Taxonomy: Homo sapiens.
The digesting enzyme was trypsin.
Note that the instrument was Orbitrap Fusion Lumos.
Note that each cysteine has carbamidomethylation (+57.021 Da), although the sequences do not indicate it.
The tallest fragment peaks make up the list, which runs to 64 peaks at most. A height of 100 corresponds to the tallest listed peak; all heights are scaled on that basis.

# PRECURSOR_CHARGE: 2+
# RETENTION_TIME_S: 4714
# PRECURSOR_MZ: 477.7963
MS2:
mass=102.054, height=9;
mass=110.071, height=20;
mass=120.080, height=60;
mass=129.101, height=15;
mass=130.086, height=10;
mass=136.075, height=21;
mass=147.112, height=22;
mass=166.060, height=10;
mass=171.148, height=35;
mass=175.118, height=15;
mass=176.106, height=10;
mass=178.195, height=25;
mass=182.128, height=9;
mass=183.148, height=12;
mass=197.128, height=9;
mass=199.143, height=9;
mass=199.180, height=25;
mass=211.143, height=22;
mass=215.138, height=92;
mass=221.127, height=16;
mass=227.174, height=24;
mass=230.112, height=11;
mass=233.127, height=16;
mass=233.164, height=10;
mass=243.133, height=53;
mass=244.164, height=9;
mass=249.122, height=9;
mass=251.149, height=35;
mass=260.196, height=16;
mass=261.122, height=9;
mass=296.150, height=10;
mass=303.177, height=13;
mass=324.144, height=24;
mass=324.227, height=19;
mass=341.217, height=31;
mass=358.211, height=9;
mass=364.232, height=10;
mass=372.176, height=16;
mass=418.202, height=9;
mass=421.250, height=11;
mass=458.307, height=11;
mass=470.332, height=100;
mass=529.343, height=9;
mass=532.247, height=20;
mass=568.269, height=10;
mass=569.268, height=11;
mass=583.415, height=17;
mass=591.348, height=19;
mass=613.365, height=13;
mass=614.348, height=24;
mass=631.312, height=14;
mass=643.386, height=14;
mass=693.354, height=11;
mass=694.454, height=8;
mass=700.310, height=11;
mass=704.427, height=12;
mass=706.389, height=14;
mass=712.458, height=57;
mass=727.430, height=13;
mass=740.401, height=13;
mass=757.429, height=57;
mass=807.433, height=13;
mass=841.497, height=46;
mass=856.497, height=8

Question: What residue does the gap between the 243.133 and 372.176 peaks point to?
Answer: The match is glutamate (E): gap 129.043, residue mass 129.043.

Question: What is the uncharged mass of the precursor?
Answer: Computed: 953.578 Da. Method: (m/z − 1.00728) × 2.

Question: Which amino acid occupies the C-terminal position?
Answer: K, that is, lysine.

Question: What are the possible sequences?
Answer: LEEIPLIK
P(correct): 0.99

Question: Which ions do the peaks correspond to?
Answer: 470.33 -> y4, 215.14 -> a2, 712.46 -> y6, 243.13 -> b2, 841.50 -> y7, 147.11 -> y1, 324.23 -> int(IPL), 583.42 -> y5, 260.20 -> y2, 372.18 -> b3, 129.10 -> y1-H2O, 421.25 -> y7^2, 130.09 -> y1-NH3, 102.05 -> imm E, 694.45 -> y6-H2O